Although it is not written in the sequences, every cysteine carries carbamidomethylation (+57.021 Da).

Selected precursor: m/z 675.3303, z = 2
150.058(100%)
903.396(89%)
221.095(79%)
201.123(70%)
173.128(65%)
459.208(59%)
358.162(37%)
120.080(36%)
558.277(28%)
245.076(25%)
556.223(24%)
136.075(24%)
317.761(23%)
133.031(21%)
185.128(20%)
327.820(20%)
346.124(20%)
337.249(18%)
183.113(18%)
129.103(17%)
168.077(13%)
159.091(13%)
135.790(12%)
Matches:
#1 SIEEVTDEILAM | 0.99
Mods: none
Explained intensity: 73%
Cleavages seen: 6 of 11
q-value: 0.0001
Protein: Cytidylate kinase (cmk, P63805)
Organism: Staphylococcus aureus
Measured neutral mass: 1348.646 Da
Termini: one end was not made by the enzyme
Marked peaks: 150.058 y1 | 173.128 a2 | 183.113 b2-H2O | 185.128 internal LA | 201.123 b2 | 221.095 y2 | 245.076 internal DE | 346.124 internal TDE | 358.162 internal EEV | 459.208 b4 | 558.277 b5 | 903.396 b8

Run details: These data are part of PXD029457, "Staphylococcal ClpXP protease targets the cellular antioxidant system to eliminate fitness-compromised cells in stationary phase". Sample origin: Staphylococcus aureus. Proteins were subjected to digestion with trypsin. Spectrometer: Orbitrap Fusion Lumos.